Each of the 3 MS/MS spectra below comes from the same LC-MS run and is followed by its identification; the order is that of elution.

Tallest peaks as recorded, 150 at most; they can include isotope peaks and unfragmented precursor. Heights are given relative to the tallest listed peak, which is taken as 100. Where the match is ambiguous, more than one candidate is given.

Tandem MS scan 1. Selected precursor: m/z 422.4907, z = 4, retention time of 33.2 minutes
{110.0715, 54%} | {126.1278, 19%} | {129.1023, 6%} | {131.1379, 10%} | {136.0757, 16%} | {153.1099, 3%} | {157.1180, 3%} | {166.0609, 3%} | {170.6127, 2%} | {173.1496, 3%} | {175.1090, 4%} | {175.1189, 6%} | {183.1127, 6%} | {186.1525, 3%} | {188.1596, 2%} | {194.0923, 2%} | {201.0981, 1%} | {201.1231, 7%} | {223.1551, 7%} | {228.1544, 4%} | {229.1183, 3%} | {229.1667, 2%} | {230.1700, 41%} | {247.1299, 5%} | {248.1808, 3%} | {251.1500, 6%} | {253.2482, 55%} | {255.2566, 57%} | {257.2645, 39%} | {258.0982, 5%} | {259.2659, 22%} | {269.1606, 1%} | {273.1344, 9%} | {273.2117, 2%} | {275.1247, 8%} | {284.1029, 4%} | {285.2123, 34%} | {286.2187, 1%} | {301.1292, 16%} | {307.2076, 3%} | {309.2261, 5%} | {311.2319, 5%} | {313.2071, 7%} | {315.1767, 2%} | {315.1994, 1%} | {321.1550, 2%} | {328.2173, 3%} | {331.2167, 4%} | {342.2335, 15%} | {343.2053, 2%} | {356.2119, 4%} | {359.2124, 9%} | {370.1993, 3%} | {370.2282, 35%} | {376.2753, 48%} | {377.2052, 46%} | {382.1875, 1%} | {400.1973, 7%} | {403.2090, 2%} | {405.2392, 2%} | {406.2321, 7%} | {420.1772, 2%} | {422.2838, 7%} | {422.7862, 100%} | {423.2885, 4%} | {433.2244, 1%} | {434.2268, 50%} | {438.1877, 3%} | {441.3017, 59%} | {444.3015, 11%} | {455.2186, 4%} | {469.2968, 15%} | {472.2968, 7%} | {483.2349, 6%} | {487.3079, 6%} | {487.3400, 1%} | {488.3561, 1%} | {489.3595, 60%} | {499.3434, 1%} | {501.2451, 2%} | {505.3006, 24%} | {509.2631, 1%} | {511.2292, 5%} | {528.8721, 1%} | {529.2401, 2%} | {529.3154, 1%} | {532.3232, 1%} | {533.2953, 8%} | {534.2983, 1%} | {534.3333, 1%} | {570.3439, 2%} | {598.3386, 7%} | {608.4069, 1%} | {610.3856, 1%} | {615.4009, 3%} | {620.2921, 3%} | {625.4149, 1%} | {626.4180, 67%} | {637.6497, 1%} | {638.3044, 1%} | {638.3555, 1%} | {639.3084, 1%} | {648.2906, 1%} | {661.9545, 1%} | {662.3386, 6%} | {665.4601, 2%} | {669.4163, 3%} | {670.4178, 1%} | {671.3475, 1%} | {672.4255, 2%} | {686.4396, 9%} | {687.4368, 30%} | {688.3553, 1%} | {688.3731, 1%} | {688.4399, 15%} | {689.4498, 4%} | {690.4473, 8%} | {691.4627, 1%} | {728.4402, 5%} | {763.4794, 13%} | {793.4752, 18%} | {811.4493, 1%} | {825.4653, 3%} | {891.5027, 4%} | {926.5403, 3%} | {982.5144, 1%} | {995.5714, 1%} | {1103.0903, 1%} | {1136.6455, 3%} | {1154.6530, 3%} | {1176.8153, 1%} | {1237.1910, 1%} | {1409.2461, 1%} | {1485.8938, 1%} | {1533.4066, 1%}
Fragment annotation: 626.42 is y3; 489.36 is y2; 110.07 is imm(H); 434.23 is b2; 376.28 is y1; 377.21 is b1; 230.17 is tag ion; 370.23 is b2-CH4SO; 505.30 is a3; 126.13 is reporter; 136.08 is imm(Y); 469.30 is b3-CH4SO; 763.48 is y4; 131.14 is reporter; 533.30 is b3; 598.34 is b4-CH4SO; 406.23 is a2; 400.20 is b8³⁺; 662.34 is b4; 438.19 is internal-YHH; 926.54 is y5; 1154.65 is y7; 1136.65 is y7-H2O; 529.24 is internal-EVYH; 608.41 is y3-H2O; 534.30 is b3 13C
Top candidate: (+229.16)-M(+15.99)GVEVYHHLK(+229.16)
Confidence: high
Bonds covered: 9 of 9
Precursor neutral mass: 1685.934 Da
Order not shown by the fragments: none

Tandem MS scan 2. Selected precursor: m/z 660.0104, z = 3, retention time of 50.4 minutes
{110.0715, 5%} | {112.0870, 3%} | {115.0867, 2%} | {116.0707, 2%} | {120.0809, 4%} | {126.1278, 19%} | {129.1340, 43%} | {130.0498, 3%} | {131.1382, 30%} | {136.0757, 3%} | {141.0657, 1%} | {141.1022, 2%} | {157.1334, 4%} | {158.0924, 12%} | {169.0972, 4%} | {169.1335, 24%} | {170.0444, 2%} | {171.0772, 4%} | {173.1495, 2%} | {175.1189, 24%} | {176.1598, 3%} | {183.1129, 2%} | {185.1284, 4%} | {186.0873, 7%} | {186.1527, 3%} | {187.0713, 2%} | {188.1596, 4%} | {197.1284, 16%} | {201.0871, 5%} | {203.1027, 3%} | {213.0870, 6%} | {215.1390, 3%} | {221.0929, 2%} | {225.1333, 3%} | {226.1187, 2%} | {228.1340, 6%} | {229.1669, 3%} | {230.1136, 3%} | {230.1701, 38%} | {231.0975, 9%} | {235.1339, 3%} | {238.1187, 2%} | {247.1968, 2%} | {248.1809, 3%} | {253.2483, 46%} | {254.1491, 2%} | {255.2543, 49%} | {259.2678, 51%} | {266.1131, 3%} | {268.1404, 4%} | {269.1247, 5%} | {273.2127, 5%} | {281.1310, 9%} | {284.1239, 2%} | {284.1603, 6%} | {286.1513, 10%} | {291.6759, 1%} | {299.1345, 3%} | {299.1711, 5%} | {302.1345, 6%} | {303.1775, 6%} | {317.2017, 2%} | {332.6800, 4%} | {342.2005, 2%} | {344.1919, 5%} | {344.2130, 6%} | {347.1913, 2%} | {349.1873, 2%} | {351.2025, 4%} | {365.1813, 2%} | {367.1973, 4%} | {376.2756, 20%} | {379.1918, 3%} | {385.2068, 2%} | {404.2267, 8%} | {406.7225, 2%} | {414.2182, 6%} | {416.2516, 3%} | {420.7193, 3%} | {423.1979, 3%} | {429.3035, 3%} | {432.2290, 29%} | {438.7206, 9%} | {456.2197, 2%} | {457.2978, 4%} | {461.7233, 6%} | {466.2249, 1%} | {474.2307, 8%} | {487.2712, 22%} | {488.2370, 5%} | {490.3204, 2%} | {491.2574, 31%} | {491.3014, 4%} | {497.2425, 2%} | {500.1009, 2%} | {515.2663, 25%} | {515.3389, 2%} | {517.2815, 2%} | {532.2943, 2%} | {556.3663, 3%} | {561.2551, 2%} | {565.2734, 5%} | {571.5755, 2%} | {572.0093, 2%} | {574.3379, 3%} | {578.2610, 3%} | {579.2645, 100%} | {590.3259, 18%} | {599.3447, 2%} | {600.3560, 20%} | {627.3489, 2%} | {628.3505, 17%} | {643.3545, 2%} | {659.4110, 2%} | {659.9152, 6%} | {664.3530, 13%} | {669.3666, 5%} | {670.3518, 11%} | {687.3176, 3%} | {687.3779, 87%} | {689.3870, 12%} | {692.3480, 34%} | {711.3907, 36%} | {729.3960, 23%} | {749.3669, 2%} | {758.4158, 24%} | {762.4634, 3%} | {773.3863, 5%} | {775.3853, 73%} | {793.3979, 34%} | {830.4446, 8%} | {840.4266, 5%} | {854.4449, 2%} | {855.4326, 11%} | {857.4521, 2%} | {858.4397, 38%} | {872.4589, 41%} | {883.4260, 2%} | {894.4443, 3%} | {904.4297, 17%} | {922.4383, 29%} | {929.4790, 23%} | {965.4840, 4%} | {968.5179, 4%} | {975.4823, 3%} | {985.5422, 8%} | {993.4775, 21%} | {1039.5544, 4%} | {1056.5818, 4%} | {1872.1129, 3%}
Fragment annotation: 579.26 is b3; 687.38 is y6; 775.39 is b5-H2O; 129.13 is reporter; 872.46 is y8; 858.44 is b6-CH4SO; 230.17 is tag ion; 793.40 is b5; 692.35 is b4; 491.26 is y4; 131.14 is reporter; 432.23 is b2; 922.44 is b6; 515.27 is b3-CH4SO; 175.12 is y1; 758.42 is y7; 169.13 is internal-PV-CO; 729.40 is b5-CH4SO; 929.48 is b7-CH4SO; 993.48 is b7; 126.13 is reporter; 590.33 is y5; 628.35 is b4-CH4SO; 904.43 is b6-H2O; 197.13 is internal-PV; 664.35 is a4; 158.09 is y1-NH3; 670.35 is y6-NH3; 855.43 is y8-NH3; 286.15 is y2-NH3; 231.10 is internal-TE; 985.54 is y9; 404.23 is y3; 474.23 is y4-NH3; 186.09 is internal-NA; 414.22 is b2-H2O; 213.09 is internal-TE-H2O; 284.16 is internal-PVS; 228.13 is internal-LN; 303.18 is y2; 302.13 is internal-TEA; 669.37 is y6-H2O; 344.19 is y6²⁺; 299.17 is internal-ALN; 201.09 is internal-EA; 968.52 is y9-NH3; 185.13 is internal-AL; 157.13 is internal-AL-CO; 1039.55 is y10-NH3; 965.48 is a7; 169.10 is internal-AP; 1056.58 is y10; 230.11 is internal-TQ; 112.09 is imm(R-NH3); 215.14 is internal-IT; 894.44 is a6; 203.10 is internal-TE-CO; 561.26 is b3-H2O; 317.20 is a1; 141.10 is internal-AP-CO; 854.44 is y8-H2O; 284.12 is internal-TEA-H2O; 385.21 is internal-PVST
Top candidate: (+229.16)-DSM(+15.99)ITEALNAPVSTQR
Confidence: high
Bonds covered: 14 of 15
Precursor neutral mass: 1977.009 Da
Order not shown by the fragments: D1-S2

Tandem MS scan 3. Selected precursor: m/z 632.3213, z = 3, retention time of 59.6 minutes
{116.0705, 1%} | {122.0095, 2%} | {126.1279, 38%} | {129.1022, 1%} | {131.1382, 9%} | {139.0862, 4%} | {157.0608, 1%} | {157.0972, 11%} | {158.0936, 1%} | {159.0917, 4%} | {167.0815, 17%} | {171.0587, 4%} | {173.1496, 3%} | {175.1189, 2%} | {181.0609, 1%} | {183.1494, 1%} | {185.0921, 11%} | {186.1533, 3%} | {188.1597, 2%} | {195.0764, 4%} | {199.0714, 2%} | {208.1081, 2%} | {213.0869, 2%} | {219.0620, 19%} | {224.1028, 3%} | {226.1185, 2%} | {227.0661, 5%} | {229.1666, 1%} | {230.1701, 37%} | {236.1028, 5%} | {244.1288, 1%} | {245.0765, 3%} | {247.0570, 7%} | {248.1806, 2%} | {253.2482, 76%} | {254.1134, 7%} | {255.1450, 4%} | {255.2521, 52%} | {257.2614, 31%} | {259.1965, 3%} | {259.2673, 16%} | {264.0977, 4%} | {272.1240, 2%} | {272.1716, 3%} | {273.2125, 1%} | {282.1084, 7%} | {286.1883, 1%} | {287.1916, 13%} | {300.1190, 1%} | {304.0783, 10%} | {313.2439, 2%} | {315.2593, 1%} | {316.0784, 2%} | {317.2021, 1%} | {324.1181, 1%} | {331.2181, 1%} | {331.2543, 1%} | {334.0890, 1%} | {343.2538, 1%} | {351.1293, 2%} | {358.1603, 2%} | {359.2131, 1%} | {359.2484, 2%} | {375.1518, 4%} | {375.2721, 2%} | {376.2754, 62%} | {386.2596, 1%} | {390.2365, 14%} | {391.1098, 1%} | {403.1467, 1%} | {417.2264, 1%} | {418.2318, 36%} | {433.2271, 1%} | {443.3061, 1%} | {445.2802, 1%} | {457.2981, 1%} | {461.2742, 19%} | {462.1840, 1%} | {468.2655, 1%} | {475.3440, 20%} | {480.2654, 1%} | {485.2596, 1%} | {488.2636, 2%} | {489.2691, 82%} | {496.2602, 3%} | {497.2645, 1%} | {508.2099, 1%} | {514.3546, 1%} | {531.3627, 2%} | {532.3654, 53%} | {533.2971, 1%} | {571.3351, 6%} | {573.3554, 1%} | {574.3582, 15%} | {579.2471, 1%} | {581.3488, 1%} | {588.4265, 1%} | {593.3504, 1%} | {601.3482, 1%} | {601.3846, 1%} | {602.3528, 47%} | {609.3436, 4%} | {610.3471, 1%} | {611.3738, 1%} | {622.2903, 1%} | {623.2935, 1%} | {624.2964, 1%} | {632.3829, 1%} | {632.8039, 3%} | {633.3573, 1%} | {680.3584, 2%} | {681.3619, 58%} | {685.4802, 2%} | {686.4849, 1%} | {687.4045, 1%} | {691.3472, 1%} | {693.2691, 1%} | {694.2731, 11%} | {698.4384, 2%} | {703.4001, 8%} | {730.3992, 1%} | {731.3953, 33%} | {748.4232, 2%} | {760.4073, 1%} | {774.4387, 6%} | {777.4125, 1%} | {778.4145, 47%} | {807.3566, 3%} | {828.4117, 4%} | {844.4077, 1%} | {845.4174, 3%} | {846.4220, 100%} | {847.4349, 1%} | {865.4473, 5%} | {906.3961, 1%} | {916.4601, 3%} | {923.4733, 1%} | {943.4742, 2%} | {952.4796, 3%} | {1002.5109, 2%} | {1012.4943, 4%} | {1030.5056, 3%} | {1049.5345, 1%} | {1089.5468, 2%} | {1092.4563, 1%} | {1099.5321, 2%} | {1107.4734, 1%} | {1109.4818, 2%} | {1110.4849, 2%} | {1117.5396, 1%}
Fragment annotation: 846.42 is b6; 489.27 is b3; 376.28 is y1; 681.36 is y4; 532.37 is y3; 602.35 is b4; 778.41 is y5; 126.13 is reporter; 230.17 is tag ion; 418.23 is b2; 731.40 is b5; 475.34 is y2; 219.06 is internal-PC[+45.9877]-CO; 461.27 is a3; 167.08 is internal-PS-H2O; 574.36 is a4; 390.24 is a2; 287.19 is b1; 185.09 is internal-PS; 157.10 is internal-GV; 304.08 is internal-PC[+45.9877]G; 131.14 is reporter; 703.40 is a5; 247.06 is internal-PC[+45.9877]; 254.11 is internal-PSS-H2O; 282.11 is internal-DPS-H2O; 227.07 is internal-ED-H2O; 865.45 is y6; 1012.49 is b8-H2O; 828.41 is b6-H2O; 1030.51 is b8; 245.08 is internal-ED; 952.48 is y7; 259.20 is a1; 1002.51 is a8; 1099.53 is b9-H2O; 213.09 is internal-DP; 359.25 is y1-NH3; 1089.55 is a9; 358.16 is internal-IED; 943.47 is b7; 316.08 is internal-SPC[+45.9877]-H2O; 272.12 is internal-PSS; 403.15 is internal-PC[+45.9877]GV; 300.12 is internal-DPS; 129.10 is internal-GV-CO; 391.11 is internal-SPC[+45.9877]G; 1117.54 is b9; 1049.53 is y8; 334.09 is internal-SPC[+45.9877]; 433.23 is y6²⁺; 514.35 is y3-H2O
Top candidate: [+229.1629]-GMAIEDPSSPC[+45.9877]GVK[+229.1629]
Confidence: fairly high
Precursor neutral mass: 1893.942 Da

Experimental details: The biological source of the sample is Lathyrus oleraceus subsp. oleraceus. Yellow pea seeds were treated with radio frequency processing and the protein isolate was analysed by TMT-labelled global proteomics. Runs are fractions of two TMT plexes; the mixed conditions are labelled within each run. Recorded for this sample: material: seed protein isolate. Peptides were produced with trypsin as the protease. The peptides were measured on Q Exactive.